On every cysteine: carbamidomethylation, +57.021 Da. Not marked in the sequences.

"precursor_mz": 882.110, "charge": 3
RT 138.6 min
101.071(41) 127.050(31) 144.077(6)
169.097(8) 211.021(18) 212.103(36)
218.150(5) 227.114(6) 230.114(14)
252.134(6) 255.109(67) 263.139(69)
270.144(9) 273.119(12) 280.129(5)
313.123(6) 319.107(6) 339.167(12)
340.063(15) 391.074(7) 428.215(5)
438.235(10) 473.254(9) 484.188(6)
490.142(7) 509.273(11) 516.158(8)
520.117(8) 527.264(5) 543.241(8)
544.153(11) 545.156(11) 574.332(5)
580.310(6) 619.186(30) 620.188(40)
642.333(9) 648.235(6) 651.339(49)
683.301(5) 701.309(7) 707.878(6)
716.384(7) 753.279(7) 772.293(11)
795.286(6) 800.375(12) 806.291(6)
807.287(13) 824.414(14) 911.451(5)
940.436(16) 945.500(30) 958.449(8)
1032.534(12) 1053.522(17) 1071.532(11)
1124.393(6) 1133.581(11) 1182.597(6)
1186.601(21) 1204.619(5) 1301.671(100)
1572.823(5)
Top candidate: (+43.01)-TQPSSGVDSAVGTLPATSPQSTSVQAK
Confidence: 90%
Formula: C109H182N32O44
Monoisotopic mass: 2643.2988 Da
Protein: Treacle protein (TCOF1, Q13428)
Residues: 1094-1120
Order not shown by the fragments: T1-Q2, P3-V11, G12-T13, P19-Q25, A26-K27
Peak labels: 218.15 -> y2, 945.50 -> y9, 473.25 -> y9^2+, 1032.53 -> y10, 1133.58 -> y11, 1204.62 -> y12, 1301.67 -> y13, 651.34 -> y13^2+, 707.88 -> y14^2+, 1572.82 -> y16, 1186.60 -> y25^2+, 273.12 -> b2, 642.33 -> y13-H2O^2+, 255.11 -> b2-H2O, 683.30 -> b7-NH3, 252.13 -> internal-PAT-H2O, 270.14 -> internal-PAT, 428.22 -> internal-PSSGV, 543.24 -> internal-PSSGVD, 101.07 -> immonium Q

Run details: The origin of the sample is Homo sapiens. Sample conditions: material: cells; strain: 143B.TK- and its rho0 derivative (mixed); method: SILAC labelling, Q Exactive; silac mix: rho0 cells versus parental 143B.TK- cells. Digested with trypsin. Fragmentation | HCD.